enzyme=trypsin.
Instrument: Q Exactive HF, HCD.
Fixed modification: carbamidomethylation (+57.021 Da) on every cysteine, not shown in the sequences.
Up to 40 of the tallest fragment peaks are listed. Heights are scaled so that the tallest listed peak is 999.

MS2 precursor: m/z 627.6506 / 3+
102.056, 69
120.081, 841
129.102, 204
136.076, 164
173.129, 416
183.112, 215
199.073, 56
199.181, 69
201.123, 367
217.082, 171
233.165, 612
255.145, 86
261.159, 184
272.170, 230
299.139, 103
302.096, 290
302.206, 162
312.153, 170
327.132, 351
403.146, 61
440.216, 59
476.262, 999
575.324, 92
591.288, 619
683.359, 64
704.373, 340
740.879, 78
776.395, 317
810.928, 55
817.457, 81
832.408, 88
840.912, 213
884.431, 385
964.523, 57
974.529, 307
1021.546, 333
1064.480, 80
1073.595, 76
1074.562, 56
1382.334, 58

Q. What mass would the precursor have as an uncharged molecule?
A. 1879.930 Da. Working: subtract the proton mass 1.00728 from the m/z, then multiply by 3.

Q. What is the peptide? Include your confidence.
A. LSEADTDKGFLLDGFPR
Match confidence: confident

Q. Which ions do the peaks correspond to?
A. 476.262: y4, 120.081: imm F, 591.288: y5, 233.165: int FL-28, 173.129: a2, 884.431: y16(2+), 201.123: b2, 704.373: y6, 1021.546: y9, 776.395: y14(2+), 272.170: y2, 183.112: b2-18, 840.912: y15(2+), 261.159: int FL, 217.082: int SE, 312.153: b3-18, 575.324: y10(2+), 832.408: y15-17(2+), 255.145: y2-17, 817.457: y7, 1064.480: b10, 740.879: y13(2+), 102.056: imm E, 683.359: y12(2+), 403.146: int SEAD, 964.523: y8, 199.073: int SE-18

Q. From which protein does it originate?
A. Adenylate kinase (adk, A0A3Q8CTP6, Liquorilactobacillus hordei), residues 72 to 88.

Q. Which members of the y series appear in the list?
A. y2, y4, y5, y6, y7, y8, y9, y10, y12, y13, y14, y15 and y16.

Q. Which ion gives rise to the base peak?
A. The ion at m/z 476.262 is y4, corresponding to the last 4 residues (GFPR), charge 1+.